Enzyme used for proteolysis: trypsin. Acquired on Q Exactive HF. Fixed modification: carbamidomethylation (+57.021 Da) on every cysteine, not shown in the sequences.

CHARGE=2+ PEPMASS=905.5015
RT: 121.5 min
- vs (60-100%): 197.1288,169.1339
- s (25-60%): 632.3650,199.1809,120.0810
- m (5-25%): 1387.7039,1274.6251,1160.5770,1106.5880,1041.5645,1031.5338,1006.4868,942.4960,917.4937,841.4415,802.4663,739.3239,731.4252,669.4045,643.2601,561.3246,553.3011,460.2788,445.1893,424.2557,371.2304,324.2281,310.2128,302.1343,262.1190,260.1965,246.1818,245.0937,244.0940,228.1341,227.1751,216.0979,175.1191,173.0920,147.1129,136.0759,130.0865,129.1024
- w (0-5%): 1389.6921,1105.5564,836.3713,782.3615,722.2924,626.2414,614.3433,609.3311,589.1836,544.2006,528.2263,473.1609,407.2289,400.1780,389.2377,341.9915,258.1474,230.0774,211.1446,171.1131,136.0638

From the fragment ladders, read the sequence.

The precursor ion (m/z 905.5015, charge 2+) has a neutral mass of 1808.988 Da.

From the C-terminus, the y series, with water plus one proton (19.018) as its origin:
y1 147.1129: +128.0951 = K
y2 260.1965: +113.0836 = L/I
y3 389.2377: +129.0412 = E
y4 460.2788: +71.0411 = A
y5 561.3246: +101.0458 = T
y6 632.3650: +71.0404 = A
y7 731.4252: +99.0602 = V
y8 802.4663: +71.0411 = A
y9 917.4937: +115.0274 = D
y10 1031.5338: +114.0401 = N
y11 1160.5770: +129.0432 = E
y12 1274.6251: +114.0481 = N
y13 1387.7039: +113.0788 = L/I
What is left from the last y ion to MH+: 422.29 = residues left unassigned

The b ions, taken from the N-terminus, build up from a proton (1.007):
b2 227.1751: +226.1678 = perhaps L/I + L/I
b3 324.2281: +97.0530 = P

The complement of y 1387.7039 lies 99.07 from b 324.2281: V

These steps get as far as [226.1678]PVLNENDAVATAELK, leaving the gaps open. Each L may be isoleucine.

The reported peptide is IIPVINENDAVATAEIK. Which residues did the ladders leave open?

The gap of 226.1678 is II, calculated 226.168.
The whole peptide comes to 1808.988 Da, against 1808.988 measured.

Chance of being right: 99%
Labelled peaks: {"147.1129": "y1", "260.1965": "y2", "389.2377": "y3", "460.2788": "y4", "561.3246": "y5", "632.3650": "y6", "731.4252": "y7", "802.4663": "y8", "917.4937": "y9", "1031.5338": "y10", "1160.5770": "y11", "1274.6251": "y12", "1387.7039": "y13", "227.1751": "b2", "324.2281": "b3", "129.1024": "y1-H2O", "130.0865": "y1-NH3", "371.2304": "y3-H2O", "199.1809": "a2", "302.1343": "TAE internal", "310.2128": "IPV internal", "424.2557": "PVIN internal", "473.1609": "NEND internal", "553.3011": "PVINE internal"}